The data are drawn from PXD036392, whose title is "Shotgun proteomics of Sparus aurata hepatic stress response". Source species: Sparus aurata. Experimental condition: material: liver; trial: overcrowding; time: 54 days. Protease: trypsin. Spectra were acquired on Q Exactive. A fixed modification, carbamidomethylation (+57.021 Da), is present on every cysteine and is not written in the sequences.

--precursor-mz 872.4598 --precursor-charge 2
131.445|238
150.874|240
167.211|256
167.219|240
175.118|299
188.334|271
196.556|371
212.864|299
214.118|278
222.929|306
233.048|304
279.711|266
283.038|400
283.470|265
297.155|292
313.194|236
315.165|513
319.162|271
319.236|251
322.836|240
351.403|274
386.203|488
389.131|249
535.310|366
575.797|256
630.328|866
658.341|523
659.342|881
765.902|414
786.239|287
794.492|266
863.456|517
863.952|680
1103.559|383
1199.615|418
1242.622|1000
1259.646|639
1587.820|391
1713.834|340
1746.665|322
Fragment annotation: 175.118 y1; 535.310 y4; 1259.646 y12; 630.328 y12^2+; 765.902 y15^2+; 214.118 b2; 315.165 b3; 1242.622 y12-NH3; 297.155 b3-H2O; 863.456 p-H2O^2+; 863.952 p-NH3^2+; 386.203 NTVA internal
Potential peptides:
#1 VNTVAPGPVSGTEGFRR: strong, 90%
Mods: none
Precursor error: -0.8 ppm
Matched intensity: 41%
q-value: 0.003
Protein: Peroxisomal 2,4-dienoyl-CoA reductase [(3E)-enoyl-CoA-producing] (DECR2, A0A671WMU6)
Protein positions: 210-226
Neutral mass: 1742.905 Da
Order not fixed by the main ion series: V1-N2, V4-A5, P6-E13, G14-R16